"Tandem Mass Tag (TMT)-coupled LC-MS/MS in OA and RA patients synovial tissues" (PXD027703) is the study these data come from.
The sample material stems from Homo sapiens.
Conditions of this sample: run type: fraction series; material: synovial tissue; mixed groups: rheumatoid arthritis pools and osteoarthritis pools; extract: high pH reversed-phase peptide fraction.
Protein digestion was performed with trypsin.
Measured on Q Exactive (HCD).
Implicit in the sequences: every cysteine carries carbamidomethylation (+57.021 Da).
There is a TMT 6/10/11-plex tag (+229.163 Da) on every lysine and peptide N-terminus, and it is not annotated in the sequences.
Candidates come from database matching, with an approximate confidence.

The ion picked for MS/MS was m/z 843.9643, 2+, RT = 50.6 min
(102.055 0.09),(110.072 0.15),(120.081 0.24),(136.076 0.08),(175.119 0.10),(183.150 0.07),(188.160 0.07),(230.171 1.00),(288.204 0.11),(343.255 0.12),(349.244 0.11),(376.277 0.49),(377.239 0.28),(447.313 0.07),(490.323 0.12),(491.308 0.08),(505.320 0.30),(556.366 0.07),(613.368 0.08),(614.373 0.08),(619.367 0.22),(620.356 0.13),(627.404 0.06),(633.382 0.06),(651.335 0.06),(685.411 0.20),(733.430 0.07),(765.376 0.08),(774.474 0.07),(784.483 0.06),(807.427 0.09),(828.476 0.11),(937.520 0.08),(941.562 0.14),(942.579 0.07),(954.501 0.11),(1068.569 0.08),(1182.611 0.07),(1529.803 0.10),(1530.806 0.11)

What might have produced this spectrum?
FIEMGFIDEK (confidence 99%)

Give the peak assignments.
102.055 is immonium E; 120.081 is immonium F; 230.171 is intact tag; 349.244 is a1; 376.277 is y1; 377.239 is b1; 490.323 is b2; 505.320 is y2; 619.367 is b3; 733.430 is y4; 807.427 is b5; 937.520 is y6; 954.501 is b6; 1068.569 is y7; 1182.611 is b8